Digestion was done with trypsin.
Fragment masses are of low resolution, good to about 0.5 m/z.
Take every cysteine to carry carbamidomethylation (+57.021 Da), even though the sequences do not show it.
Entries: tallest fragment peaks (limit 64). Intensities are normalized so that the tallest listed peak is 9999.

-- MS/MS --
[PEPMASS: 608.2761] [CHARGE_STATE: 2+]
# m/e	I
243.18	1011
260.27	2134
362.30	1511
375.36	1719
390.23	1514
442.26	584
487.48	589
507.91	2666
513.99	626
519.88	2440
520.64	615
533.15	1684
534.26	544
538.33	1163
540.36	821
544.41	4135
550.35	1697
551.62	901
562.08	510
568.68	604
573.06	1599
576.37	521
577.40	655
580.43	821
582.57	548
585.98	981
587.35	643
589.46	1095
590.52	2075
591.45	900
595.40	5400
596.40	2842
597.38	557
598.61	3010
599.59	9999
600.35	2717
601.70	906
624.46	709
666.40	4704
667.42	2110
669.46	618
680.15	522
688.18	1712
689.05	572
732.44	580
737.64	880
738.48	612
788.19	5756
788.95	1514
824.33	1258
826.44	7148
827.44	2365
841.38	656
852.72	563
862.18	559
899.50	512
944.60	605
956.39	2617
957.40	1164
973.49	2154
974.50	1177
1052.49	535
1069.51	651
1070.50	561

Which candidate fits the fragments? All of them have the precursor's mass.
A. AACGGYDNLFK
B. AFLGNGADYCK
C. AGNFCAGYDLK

AGNFCAGYDLK, labeled C. The b and y ions that match come to 3 for A, 4 for B and 16 for C.

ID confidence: almost certain, 99%
Assignments:
| m/z | ion |
|---|---|
| 243.18 | b3 |
| 260.27 | y2 |
| 362.30 | a4 |
| 375.36 | y3 |
| 390.23 | b4 |
| 487.48 | y8(2+) |
| 533.15 | b5-NH3 |
| 534.26 | b5-NH3 iso1 |
| 538.33 | y4 |
| 544.41 | y9(2+) |
| 550.35 | b5 |
| 573.06 | y10(2+) |
| 577.40 | y5-H2O |
| 595.40 | y5 |
| 599.59 | precursor-H2O(2+) |
| 666.40 | y6 |
| 667.42 | y6 iso1 |
| 824.33 | b8-NH3 |
| 826.44 | y7 |
| 827.44 | y7 iso1 |
| 841.38 | b8 |
| 956.39 | b9 |
| 957.40 | b9 iso1 |
| 973.49 | y8 |
| 974.50 | y8 iso1 |
| 1052.49 | b10-NH3 |